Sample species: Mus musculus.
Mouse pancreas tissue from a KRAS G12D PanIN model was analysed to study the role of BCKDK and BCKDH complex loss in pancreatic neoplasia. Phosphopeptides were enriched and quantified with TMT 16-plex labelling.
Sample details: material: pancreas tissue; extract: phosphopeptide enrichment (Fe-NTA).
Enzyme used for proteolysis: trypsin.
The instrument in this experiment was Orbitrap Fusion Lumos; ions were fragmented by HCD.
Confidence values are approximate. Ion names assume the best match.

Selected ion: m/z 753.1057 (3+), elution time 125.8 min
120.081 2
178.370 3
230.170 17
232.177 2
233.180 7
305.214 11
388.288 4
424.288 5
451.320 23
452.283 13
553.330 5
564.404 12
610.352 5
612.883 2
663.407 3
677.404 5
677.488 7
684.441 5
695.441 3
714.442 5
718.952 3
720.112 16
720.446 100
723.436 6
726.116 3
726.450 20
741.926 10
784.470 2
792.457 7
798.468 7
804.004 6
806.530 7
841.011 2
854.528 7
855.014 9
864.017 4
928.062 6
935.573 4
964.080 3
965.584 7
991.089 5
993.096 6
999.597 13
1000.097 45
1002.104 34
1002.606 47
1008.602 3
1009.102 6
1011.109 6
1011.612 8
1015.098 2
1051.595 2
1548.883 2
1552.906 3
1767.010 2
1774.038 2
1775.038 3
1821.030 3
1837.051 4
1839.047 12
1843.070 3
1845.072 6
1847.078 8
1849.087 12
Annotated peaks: 451.320 y1 | 564.404 y2 | 677.488 y3 | 806.530 y4 | 935.573 y5 | 684.441 y6++ | 452.283 b1 | 553.330 b2 | 610.352 b3 | 723.436 b4 | 718.952 y7-H3PO4++ | 804.004 y9-H3PO4++ | 854.528 y10-H3PO4++ | 792.457 b5-H3PO4 | 612.883 b6-H3PO4++ | 677.404 b7-H3PO4++ | 741.926 b8-H3PO4++ | 798.468 b9-H3PO4++ | 855.014 b10-H3PO4++ | 424.288 a1 | 695.441 a4 | 720.446 prec-H3PO4+++ | 120.081 imm F | 305.214 intact tag
Proposed sequence: (tmtpro)-FTGLS(ph)K(tmtpro)EELLK(tmtpro)
ID confidence: firm, 99%
Formula: C82[13C]21H173N16[15N]6O30P
Monoisotopic mass: 2256.2952 Da
Precursor mass error: +0.0 ppm
Share of listed intensity explained: 44%
Backbone bonds with an ion: 10 of 10
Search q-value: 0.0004
Protein match: Amino acid transporter heavy chain SLC3A2 (Slc3a2, P10852)
Organism: Mus musculus